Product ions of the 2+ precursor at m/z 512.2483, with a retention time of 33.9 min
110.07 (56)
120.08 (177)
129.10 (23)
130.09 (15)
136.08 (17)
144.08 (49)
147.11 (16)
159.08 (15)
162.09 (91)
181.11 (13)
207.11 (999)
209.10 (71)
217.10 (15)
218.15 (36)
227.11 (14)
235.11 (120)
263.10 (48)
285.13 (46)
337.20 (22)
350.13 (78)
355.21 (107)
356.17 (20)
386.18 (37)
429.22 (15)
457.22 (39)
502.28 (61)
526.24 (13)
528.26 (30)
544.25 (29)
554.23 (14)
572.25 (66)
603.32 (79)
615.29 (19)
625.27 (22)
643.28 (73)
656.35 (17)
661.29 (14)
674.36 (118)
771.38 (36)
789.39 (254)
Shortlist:
- SFDATFHAK (prob. 0.99)
Modifications: none; Molecular formula: C47H66N12O14; Calculated mass: 1022.4821 Da; Cleavages seen: 7 of 8; Protein's organism: Homo sapiens; Order not fixed by the main ion series: S1-F2
Fragment matches:
147.11 → y(1)
218.15 → y(2)
355.21 → y(3)
502.28 → y(4)
603.32 → y(5)
674.36 → y(6)
789.39 → y(7)
235.11 → b(2)
350.13 → b(3)
129.10 → y(1)-H2O
130.09 → y(1)-NH3
337.20 → y(3)-H2O
656.35 → y(6)-H2O
771.38 → y(7)-H2O
217.10 → b(2)-H2O
207.11 → a(2)
181.11 → HA-CO internal
209.10 → HA internal
263.10 → FD internal
285.13 → FH internal
386.18 → TFH internal
457.22 → ATFH internal
110.07 → imm(H)
120.08 → imm(F)

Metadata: Source species: Homo sapiens. Frag. method: HCD.